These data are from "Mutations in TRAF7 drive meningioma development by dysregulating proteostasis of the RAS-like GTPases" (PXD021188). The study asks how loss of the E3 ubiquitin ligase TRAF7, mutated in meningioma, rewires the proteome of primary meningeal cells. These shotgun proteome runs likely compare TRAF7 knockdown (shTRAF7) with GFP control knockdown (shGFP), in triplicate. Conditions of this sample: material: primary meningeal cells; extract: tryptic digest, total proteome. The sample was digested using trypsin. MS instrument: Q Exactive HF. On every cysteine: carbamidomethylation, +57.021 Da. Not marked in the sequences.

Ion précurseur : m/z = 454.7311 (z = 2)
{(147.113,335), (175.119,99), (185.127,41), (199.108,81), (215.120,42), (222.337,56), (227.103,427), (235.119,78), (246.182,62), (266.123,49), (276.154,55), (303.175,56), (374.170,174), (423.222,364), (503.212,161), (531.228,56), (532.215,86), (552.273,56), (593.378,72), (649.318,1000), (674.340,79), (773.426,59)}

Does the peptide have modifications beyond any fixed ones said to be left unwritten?
No modification to report.

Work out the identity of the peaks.
* 147.11 = y1
* 199.11 = int PE-CO
* 227.10 = int PE
* 276.15 = y2
* 374.17 = int PEF
* 423.22 = y3
* 503.21 = int PEFE
* 649.32 = y5

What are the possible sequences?
MKPEFEK
How sure: 99%

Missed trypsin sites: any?
Zero missed sites.